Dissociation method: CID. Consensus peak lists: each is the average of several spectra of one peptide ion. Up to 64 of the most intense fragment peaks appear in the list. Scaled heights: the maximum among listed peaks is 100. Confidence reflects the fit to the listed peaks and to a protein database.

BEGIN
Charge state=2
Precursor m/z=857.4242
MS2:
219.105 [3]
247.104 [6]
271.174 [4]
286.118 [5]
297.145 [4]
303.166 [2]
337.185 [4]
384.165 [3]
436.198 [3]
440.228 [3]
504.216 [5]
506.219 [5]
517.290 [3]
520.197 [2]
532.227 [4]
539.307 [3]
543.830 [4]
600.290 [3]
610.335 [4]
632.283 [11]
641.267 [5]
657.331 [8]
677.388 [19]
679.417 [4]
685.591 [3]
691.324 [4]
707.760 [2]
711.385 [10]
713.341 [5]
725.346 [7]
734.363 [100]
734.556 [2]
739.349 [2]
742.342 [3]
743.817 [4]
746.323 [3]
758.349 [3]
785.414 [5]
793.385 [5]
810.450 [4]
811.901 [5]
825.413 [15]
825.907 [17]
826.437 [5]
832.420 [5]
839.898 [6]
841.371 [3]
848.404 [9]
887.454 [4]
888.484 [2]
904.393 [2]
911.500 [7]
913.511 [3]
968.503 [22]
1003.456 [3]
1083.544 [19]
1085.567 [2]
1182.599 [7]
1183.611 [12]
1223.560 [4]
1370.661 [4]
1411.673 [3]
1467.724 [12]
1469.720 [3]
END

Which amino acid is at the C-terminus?
Arginine, i.e. R.

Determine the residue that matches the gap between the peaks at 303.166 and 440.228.
The observed gap, 137.062, agrees with the residue mass of histidine (H), 137.059.

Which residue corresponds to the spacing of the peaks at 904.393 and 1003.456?
That is a gap of 99.063, so it matches valine (V) (residue mass 99.068).

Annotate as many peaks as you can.
y2 +QR (303.17), y3 +H (440.23), y4 +V (539.31), y5 +A (610.34), y6 +T (711.39), y7 +V (810.45), y8 +T (911.50), y9 +G (968.50), y10 +D (1083.54), y11 +V (1182.60), y12^2 +M (657.33), y13 +G (1370.66), y14 +P (1467.72), y14^2 (734.36), b2 +M(+15.99)V (247.10), b5 +PGM (532.23), b7 +VD (746.32), b9 +GT (904.39), b10 +V (1003.46), b14 (1411.67), y14-H2O^2 (725.35), b4-CH4SO (337.19), a2 (219.11), parent-CH4SO^2 (825.41), parent-H2O^2 (848.40), internal-PGM (286.12), parent-CH4SO^2 13C (825.91)

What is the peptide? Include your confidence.
M(+15.99)VPGMVDGTVTAVHQR, 99%

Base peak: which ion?
Assignment for m/z 734.363: y14^2, i.e. the last 14 residues (PGMVDGTVTAVHQR), charge 2+.